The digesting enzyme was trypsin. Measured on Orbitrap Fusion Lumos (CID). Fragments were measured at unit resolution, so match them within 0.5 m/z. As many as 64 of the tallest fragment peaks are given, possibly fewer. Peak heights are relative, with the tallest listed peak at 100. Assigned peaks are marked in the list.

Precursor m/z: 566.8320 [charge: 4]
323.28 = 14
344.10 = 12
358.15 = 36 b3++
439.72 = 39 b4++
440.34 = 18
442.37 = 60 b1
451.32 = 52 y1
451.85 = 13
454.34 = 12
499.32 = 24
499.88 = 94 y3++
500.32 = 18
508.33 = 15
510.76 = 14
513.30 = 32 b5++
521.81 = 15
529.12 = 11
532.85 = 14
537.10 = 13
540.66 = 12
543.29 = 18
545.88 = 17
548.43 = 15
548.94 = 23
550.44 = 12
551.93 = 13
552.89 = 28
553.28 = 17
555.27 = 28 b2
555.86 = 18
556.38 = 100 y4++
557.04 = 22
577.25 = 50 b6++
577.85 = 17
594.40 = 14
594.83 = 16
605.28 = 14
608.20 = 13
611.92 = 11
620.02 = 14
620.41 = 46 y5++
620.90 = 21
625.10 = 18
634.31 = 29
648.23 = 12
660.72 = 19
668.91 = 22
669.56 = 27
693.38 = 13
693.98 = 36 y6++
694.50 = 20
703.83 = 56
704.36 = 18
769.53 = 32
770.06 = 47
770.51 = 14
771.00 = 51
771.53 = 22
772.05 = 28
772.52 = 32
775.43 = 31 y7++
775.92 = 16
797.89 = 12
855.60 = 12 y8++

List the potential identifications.
(+304.21)-HIC(+57.02)YFQIDK(+304.21)K(+304.21)
Conf.: high
Close rivals: n/a